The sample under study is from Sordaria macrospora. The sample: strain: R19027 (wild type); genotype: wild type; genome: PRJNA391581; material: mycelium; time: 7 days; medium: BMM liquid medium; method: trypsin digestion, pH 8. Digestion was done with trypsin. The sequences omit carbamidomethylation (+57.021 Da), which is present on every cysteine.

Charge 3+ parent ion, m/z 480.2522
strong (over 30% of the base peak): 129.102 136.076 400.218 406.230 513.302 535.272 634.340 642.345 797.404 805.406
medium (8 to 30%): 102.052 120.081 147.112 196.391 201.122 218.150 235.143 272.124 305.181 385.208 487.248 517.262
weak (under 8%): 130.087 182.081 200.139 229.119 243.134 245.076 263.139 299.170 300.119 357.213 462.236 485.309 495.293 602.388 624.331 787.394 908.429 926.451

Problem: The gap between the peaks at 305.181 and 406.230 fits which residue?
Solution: The gap comes to 101.049. The residue that fits is threonine (T), residue mass 101.048.

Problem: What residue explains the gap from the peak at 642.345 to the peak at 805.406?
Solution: A gap of 163.061 fits tyrosine (Y), residue mass 163.063.

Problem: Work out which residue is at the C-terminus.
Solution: Lysine, i.e. K.

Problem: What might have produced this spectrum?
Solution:
1. KN[+0.9840]GVLEYVETSAK: 0.98

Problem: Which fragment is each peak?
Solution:
mz,ion
129.102,y1-H2O
130.087,y1-NH3
136.076,Y immonium
147.112,y1
200.139,y2-H2O
201.122,y2-NH3
218.150,y2
229.119,internal VE
235.143,internal YV-CO
243.134,internal LE
263.139,internal YV
272.124,internal N[+0.9840]GV
305.181,y3
385.208,internal N[+0.9840]GVL
400.218,b4
406.230,y4
485.309,a5
495.293,b5-H2O
513.302,b5
517.262,b9^2+
535.272,y5
624.331,b6-H2O
634.340,y6
642.345,b6
787.394,b7-H2O
797.404,y7
805.406,b7
908.429,y8-H2O
926.451,y8

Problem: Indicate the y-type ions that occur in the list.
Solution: y1, y2, y3, y4, y5, y6, y7 and y8.

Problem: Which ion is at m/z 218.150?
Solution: m/z 218.150, ion y2, the last 2 residues (AK), charge 1+.

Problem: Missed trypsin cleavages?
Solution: 1 in total, after K1.